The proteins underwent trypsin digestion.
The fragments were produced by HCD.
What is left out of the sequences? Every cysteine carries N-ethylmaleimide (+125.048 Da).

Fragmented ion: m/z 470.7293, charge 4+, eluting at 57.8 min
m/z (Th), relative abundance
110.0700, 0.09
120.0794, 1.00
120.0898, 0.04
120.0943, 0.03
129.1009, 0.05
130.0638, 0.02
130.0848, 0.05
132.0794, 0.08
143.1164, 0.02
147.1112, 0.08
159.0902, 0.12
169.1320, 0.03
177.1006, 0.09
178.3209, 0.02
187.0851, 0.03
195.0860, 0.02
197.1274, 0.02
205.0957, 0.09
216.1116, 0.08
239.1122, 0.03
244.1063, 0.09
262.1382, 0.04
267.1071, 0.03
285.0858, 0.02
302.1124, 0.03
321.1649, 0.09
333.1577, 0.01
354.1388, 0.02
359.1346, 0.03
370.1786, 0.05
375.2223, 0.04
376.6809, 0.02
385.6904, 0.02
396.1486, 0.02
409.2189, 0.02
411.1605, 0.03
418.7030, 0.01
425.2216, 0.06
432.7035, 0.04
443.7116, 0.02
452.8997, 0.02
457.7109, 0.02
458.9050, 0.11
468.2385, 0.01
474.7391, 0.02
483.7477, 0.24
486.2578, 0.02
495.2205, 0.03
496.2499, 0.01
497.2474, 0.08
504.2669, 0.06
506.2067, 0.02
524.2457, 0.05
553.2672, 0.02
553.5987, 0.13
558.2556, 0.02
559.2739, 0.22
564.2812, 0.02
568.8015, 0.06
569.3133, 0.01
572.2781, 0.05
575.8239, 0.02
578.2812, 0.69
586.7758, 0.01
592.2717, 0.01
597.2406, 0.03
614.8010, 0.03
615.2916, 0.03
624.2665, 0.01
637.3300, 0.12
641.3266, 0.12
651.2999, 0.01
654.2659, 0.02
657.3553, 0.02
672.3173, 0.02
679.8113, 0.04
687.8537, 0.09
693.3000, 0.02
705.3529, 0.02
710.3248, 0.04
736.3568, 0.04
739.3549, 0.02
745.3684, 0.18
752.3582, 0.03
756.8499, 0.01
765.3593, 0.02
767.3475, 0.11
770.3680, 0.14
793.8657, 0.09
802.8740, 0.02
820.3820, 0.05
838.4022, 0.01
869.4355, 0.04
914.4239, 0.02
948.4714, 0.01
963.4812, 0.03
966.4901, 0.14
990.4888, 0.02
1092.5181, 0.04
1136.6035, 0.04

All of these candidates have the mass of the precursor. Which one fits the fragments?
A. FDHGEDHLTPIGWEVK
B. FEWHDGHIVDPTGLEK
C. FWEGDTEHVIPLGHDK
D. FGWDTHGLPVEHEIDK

Candidate D, FGWDTHGLPVEHEIDK. The matched b and y ions number 3 for A, 3 for B, 4 for C and 26 for D.

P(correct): 99%
Peak identities:
mz,ion
120.0794,immonium F
578.2812,y(15) 3+
483.7477,y(8) 2+
559.2739,y(14) 3+
745.3684,y(13) 2+
770.3680,y(6)
966.4901,y(8)
641.3266,y(5)
637.3300,y(11) 2+
159.0902,immonium W
458.9050,y(12) 3+
177.1006,a(2)
321.1649,y(5) 2+
205.0957,b(2)
244.1063,int. GW
687.8537,y(12) 2+
110.0700,immonium H
497.2474,y(13) 3+
147.1112,y(1)
216.1116,int. GW-CO
568.8015,y(10) 2+
504.2669,y(4)
425.2216,y(11) 3+
130.0848,y(1)-NH3
129.1009,y(1)-H2O
262.1382,y(2)
1136.6035,y(10)
869.4355,y(7)
679.8113,b(12)-H2O 2+
375.2223,y(3)
1092.5181,b(10)-H2O
736.3568,y(13)-H2O 2+
495.2205,int. VEHE
752.3582,y(6)-H2O
411.1605,int. DTHG
359.1346,int. GWD
239.1122,int. TH
302.1124,int. WD
267.1071,int. EH
187.0851,b(2)-H2O
169.1320,int. PV-CO
396.1486,int. EHE
914.4239,b(8)
705.3529,int. PVEHEI
506.2067,b(4)
197.1274,int. PV
195.0860,int. HG
409.2189,int. THGL
376.6809,y(6)-H2O 2+
474.7391,y(8)-H2O 2+
457.7109,b(8) 2+
385.6904,y(6) 2+
486.2578,y(4)-H2O
354.1388,int. DTH
838.4022,y(14) 2+
948.4714,y(8)-H2O
592.2717,int. PVEHE